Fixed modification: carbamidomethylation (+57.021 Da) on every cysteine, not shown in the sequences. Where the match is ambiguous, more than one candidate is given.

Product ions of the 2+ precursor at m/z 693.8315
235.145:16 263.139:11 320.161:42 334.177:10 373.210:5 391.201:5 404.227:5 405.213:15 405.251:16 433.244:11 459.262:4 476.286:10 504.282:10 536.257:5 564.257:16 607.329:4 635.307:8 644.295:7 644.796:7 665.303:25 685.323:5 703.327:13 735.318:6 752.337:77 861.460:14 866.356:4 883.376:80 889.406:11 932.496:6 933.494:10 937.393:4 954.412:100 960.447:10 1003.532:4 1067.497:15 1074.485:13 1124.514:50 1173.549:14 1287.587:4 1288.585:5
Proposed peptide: VYGLAMSTCTQR
Confidence: confident
Modifications: only the fixed ones
Theoretical neutral mass: 1385.6432 Da
Matched intensity: 80%
Cleavages seen: 9 of 11
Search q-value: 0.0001
Residues the ladder does not order: T10-R12
Fragment matches:
235.145,a2
263.139,b2
320.161,b3
334.177,internal YGL
404.227,y3
405.213,internal YGLA
405.251,a4
433.244,b4
476.286,a5
504.282,b5
564.257,y4
644.295,y11²⁺
644.796,y11²⁺ M+1
665.303,y5
752.337,y6
866.356,y7-NH3
883.376,y7
937.393,y8-NH3
954.412,y8
1067.497,y9
1124.514,y10
1287.587,y11
1288.585,y11 M+1
Looks chimeric with: TIVNAWSNEPEK, charge 2, m/z 694.35; its peaks: y3 373.210, y6 703.327, y7 889.406, y8 960.447, y9 1074.485, y10 1173.549

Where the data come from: Organism(s): Adineta vaga. Experimental condition: material: whole animal soluble protein extract. Peptides were generated by digestion with trypsin. Instrument for these spectra: timsTOF Pro.